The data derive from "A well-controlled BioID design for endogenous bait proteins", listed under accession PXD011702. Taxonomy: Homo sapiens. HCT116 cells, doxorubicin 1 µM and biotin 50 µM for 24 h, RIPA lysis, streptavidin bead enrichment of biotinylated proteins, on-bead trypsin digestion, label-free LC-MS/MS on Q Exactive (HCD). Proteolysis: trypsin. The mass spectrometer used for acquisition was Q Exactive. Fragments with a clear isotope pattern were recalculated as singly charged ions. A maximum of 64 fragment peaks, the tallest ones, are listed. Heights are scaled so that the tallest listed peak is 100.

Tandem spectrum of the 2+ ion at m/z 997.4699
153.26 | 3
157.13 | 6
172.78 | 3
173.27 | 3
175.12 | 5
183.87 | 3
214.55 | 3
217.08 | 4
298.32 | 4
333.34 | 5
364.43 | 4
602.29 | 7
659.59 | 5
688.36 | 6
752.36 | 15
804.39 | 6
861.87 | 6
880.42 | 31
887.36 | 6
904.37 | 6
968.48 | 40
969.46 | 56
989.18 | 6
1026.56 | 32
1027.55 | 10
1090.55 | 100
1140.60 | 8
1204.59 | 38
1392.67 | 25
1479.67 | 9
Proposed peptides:
1) ALSENSGMNPIQTM(ox)TEVR, probability 0.90
PTMs: oxidation on M14
Monoisotopic mass: 1992.9245 Da
Cleavages seen: 7 of 17
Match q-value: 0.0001
From protein: T-complex protein 1 subunit epsilon (CCT5, P48643)
Location: 461-478
Explained peaks:
mz,ion
157.13,a2
175.12,y1
217.08,internal SE
602.29,b6
688.36,y6-CH4SO
752.36,y6
880.42,y7
887.36,b9-NH3
904.37,b9
1090.55,y9
1140.60,y10-CH4SO
1204.59,y10
1392.67,y12
1479.67,y13